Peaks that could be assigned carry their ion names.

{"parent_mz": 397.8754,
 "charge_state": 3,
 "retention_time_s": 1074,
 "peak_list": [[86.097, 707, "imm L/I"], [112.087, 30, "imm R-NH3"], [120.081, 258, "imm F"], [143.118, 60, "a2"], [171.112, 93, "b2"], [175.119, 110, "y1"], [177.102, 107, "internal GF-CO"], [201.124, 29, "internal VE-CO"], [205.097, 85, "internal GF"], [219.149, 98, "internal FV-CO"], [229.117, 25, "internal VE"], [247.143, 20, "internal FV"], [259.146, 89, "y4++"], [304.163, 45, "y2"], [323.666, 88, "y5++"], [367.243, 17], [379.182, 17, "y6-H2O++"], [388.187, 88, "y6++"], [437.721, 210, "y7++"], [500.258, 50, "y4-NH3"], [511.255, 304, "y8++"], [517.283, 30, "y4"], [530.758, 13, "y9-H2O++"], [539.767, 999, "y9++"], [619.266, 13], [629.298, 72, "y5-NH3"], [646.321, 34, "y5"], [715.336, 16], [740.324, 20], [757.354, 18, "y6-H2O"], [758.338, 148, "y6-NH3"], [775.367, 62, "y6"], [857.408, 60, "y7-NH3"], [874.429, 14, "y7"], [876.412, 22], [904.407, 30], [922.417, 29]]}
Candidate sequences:
  LGFVEEGRER 99%
Precursor mass error: -0.0 ppm; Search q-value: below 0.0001; Neutral mass: 1190.604 Da; Order not fixed by the main ion series: G7-R8

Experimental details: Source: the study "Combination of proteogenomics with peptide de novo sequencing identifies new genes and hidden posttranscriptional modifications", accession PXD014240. Sample: Sordaria macrospora. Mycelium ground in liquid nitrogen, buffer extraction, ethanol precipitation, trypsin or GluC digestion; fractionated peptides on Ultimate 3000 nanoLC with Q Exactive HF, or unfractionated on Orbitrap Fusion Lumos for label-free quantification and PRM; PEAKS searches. Experimental condition: strain: R19027 (wild type); genotype: wild type; genome: PRJNA391581; material: mycelium; time: 7 days; medium: BMM liquid medium; method: trypsin digestion, pH 8. Digestion enzyme: trypsin.